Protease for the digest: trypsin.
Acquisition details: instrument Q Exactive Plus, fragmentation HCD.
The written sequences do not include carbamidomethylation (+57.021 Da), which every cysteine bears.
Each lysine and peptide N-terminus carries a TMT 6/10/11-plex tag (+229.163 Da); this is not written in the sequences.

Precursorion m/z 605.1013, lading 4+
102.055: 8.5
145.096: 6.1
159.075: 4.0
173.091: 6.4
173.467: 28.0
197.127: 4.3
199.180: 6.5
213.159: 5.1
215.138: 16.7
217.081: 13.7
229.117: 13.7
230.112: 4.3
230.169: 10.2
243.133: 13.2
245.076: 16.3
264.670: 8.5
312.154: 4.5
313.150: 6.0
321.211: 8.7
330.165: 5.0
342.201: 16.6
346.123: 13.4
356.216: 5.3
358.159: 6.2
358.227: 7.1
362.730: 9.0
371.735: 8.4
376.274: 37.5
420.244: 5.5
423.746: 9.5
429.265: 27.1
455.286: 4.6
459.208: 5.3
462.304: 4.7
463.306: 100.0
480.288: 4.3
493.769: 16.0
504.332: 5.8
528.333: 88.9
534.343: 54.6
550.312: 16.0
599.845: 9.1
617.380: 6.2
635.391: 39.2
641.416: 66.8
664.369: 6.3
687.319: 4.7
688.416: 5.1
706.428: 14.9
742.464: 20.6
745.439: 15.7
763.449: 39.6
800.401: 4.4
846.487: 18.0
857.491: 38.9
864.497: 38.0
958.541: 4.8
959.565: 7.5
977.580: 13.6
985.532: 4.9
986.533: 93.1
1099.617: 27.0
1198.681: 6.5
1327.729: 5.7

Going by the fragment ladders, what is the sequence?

Given a precursor m/z of 605.1013 and a charge of 4+, the neutral mass equals 2416.376 Da.

y series from the C-terminal end, starting value H2O + H+ (19.018):
y1 376.274: +357.256 = K(+229.16)
y2 463.306: +87.032 = S
y3 534.343: +71.037 = A
y4 635.391: +101.048 = T
y5 706.428: +71.037 = A
y6 763.449: +57.021 = G
y7 864.497: +101.048 = T
y8 977.580: +113.083 = L/I
From the end of the y ladder to the whole peptide (MH+): 1439.80 = a gap of unknown composition

b series, read from the N-terminus, beginning at a proton (1.007):
b1 358.227: +357.220 = Q with the terminal +229.16
b2 429.265: +71.038 = A
b3 528.333: +99.068 = V
b4 641.416: +113.083 = L/I
b5 742.464: +101.048 = T
b6 857.491: +115.027 = tentatively D
b7 986.533: +129.042 = E
b8 1099.617: +113.084 = L/I
b9 1198.681: +99.064 = V
b10 1327.729: +129.048 = E

Joining the ladders at b 1327.729 and y 977.580: 113.08 = L/I

What the steps support is QAVLT(115.027 Da)ELVELLTGATASK; they leave the rest open. Mass does not tell L from I, so L stands for either.

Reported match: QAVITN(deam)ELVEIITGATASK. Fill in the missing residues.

115.027 Da is N(deam), whose residues add up to 115.027.
The whole peptide comes to 2416.383 Da, against 2416.376 measured.

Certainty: confident
Explained peaks:
376.274  y1 +K
463.306  y2 +S
534.343  y3 +A
635.391  y4 +T
706.428  y5 +A
763.449  y6 +G
864.497  y7 +T
977.580  y8 +I
358.227  b1 +Q
429.265  b2 +A
528.333  b3 +V
641.416  b4 +I
742.464  b5 +T
857.491  b6 +N(deam)
986.533  b7 +E
1099.617  b8 +L
1198.681  b9 +V
1327.729  b10 +E
617.380  y4-H2O
688.416  y5-H2O
745.439  y6-H2O
846.487  y7-H2O
423.746  y7-H2O^2
959.565  y8-H2O
480.288  y8-H2O^2
958.541  a7
145.096  AT-CO internal
159.075  TG internal
173.091  AT internal
197.127  IT-H2O internal
213.159  VI internal
215.138  IT internal
217.081  TN(deam) internal
229.117  VE internal
230.112  TGA internal
243.133  EL internal
245.076  N(deam)E internal
312.154  ITN(deam)-H2O internal
330.165  ITN(deam) internal
342.201  ELV internal
346.123  TN(deam)E internal
356.216  EII internal
358.159  N(deam)EL internal
455.286  LVEI internal
459.208  ITN(deam)E internal
102.055  Imm-E
230.169  intact tag